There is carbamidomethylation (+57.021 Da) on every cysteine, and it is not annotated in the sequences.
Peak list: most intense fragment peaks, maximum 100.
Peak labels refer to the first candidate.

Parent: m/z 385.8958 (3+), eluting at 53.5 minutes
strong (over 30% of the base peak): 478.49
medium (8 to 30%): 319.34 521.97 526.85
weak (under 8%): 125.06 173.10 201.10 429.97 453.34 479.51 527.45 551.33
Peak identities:
  478.49 y8 2+
  319.34 y8 3+
  521.97 y9 2+
  201.10 b2
  173.10 a2
Call: LSPLAKERLE (prob. 90%)
Modifications: none | Calculated monoisotopic mass: 1154.6659 Da | Mass error: -0.3 ppm | Explained intensity: 88% | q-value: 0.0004 | Source protein: C-1-tetrahydrofolate synthase, cytoplasmic (SPBC839.16, Q8WZJ7) | Location: 844-853 | Species: Schizosaccharomyces pombe | Precursor neutral mass: 1154.666 Da

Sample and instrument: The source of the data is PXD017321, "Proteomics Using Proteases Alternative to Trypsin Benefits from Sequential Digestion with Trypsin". Sample source (organism): Schizosaccharomyces pombe OY26. Sample details: strain: oy26; material: whole cell lysate; extract: in-gel digest with GluC. Protein cleavage by Glu-C. Fragment spectra were generated by CID and measured on LTQ Orbitrap Elite. Fragment m/z values are accurate only to about 0.5.